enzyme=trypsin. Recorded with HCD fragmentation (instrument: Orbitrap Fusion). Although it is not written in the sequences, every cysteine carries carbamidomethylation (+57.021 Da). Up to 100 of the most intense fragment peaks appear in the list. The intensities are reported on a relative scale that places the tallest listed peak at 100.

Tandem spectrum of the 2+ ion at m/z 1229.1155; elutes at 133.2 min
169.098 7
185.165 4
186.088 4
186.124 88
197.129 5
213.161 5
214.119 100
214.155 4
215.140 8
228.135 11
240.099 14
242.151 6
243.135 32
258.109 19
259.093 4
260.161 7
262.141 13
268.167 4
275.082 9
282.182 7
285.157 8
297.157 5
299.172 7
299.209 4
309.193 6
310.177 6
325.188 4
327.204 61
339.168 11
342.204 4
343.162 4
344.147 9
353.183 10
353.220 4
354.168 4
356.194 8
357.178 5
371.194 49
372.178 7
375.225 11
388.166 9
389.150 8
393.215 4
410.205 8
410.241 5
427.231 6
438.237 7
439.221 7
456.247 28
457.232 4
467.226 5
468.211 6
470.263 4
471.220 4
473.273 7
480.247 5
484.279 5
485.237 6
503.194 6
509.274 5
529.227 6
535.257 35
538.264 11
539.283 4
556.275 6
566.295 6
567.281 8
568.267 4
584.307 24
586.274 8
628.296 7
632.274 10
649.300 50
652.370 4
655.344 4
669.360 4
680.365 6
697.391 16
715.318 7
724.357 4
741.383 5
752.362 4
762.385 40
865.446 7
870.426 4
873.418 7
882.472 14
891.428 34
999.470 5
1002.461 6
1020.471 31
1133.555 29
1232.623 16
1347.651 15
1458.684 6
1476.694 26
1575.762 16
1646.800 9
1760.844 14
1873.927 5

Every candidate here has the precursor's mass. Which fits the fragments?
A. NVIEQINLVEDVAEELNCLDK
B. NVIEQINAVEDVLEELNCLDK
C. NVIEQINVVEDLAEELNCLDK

Result: B, NVIEQINAVEDVLEELNCLDK.

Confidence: very high
Fragment annotation: 185.165 int. VI-CO, 186.088 int. NA, 186.124 a2, 213.161 int. VI, 214.119 b2, 214.155 int. QI-CO, 215.140 int. IE-CO, 228.135 int. IN, 240.099 int. EQ-H2O, 242.151 int. QI, 243.135 int. IE, 258.109 int. EQ, 259.093 int. EE, 262.141 y2, 275.082 int. NC, 285.157 int. NAV, 299.172 int. INA, 299.209 a3, 309.193 b3-H2O, 310.177 b3-NH3, 327.204 b3, 339.168 int. ELN-H2O, 342.204 int. VIE, 344.147 int. VED, 353.183 int. IEQ-H2O, 354.168 int. LEE-H2O, 356.194 int. QIN, 357.178 int. ELN, 371.194 int. IEQ, 372.178 int. LEE, 375.225 y3, 388.166 int. LNC, 389.150 int. CLD, 427.231 int. QINA, 438.237 b4-H2O, 439.221 b4-NH3, 456.247 b4, 457.232 int. EDVL, 470.263 int. VIEQ, 484.279 int. IEQI, 485.237 int. EQIN, 503.194 int. NCLD, 535.257 y4, 566.295 b5-H2O, 567.281 b5-NH3, 584.307 b5, 632.274 y5-NH3, 649.300 y5, 680.365 b6-NH3, 697.391 b6, 762.385 y6, 865.446 b8-NH3, 873.418 y7-H2O, 882.472 b8, 891.428 y7, 1002.461 y8-H2O, 1020.471 y8, 1133.555 y9, 1232.623 y10, 1347.651 y11, 1458.684 y12-H2O, 1476.694 y12, 1575.762 y13, 1646.800 y14, 1760.844 y15, 1873.927 y16